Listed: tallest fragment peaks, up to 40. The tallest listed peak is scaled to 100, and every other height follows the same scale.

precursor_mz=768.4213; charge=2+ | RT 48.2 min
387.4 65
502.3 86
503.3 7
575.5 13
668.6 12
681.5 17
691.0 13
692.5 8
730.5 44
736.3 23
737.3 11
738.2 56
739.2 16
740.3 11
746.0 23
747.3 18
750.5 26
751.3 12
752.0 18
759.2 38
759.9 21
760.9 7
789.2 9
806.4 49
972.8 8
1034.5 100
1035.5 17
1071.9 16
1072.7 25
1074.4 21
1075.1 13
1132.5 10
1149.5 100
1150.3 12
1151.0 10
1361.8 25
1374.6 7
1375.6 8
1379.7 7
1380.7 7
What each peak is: 387.4 y3 +LVR | 502.3 y4 +D | 730.5 y6 +LD | 806.4 b4 | 1034.5 b6 +LD | 1149.5 b7 +D | 575.5 b7^2+ | 1361.8 b9 +LV | 681.5 b9^2+ | 789.2 b4-NH3 | 1132.5 b7-NH3 | 759.2 p-H2O^2+ | 503.3 y4 iso1 | 1035.5 b6 iso1 | 1150.3 b7 iso1
Top candidate: [TMTpro]-TREDLDDLVR
Match probability: 99%
Modified residues: a TMTpro tag on the N-terminus
Elemental formula: C58[13C]7H111N17[15N]2O23
Error: +0.3 ppm
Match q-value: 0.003
Measured neutral mass: 1534.828 Da
Order not fixed by the main ion series: T1-D4, L5-D6, L8-V9

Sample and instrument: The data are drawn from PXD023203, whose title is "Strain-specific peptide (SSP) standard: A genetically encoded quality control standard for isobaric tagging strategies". Biological source: Mus musculus. Experimental condition: material: liver; mixed channels: liver from 8 mouse strains (129S1/SvImJ, A/J, C57BL/6J, CAST/EiJ, NOD/ShiLtJ, NZO/HlLtJ, PWK/PhJ, WSB/EiJ). Enzyme used for proteolysis: trypsin. Mass spectrometer Orbitrap Eclipse, fragmentation CID. Fragment tolerance: 0.5 m/z.